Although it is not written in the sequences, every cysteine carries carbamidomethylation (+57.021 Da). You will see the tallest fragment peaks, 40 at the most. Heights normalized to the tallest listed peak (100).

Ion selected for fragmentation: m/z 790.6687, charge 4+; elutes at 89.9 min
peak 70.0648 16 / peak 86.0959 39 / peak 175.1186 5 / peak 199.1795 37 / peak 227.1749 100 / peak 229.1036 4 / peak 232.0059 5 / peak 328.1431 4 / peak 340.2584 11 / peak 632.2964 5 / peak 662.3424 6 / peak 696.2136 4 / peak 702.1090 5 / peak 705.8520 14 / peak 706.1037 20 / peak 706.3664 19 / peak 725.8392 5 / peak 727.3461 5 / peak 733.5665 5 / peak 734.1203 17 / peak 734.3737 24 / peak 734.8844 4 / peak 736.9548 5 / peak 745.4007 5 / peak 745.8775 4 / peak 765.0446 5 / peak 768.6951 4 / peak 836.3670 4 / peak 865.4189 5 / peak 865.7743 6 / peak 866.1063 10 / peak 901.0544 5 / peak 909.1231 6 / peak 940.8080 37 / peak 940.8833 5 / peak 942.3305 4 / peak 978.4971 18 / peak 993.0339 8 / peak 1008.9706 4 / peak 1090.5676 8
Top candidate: ILLPETWQGHPLGLDYDQERPQIATLR [tentative]
Precursor neutral mass: 3158.646 Da
Fragment ions: 70.0648 (Imm-P); 86.0959 (Imm-L/I); 175.1186 (y1); 199.1795 (a2); 227.1749 (b2); 340.2584 (b3); 662.3424 (y17^3); 705.8520 (y24^4); 706.1037 (y24^4 iso1); 745.4007 (y12^2); 940.8080 (y24^3); 978.4971 (y25^3); 993.0339 (y17^2)

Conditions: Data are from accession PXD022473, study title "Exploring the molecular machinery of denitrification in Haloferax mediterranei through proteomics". organism=Haloferax mediterranei ATCC 33500. The protease used was trypsin. Precursors were fragmented using CID.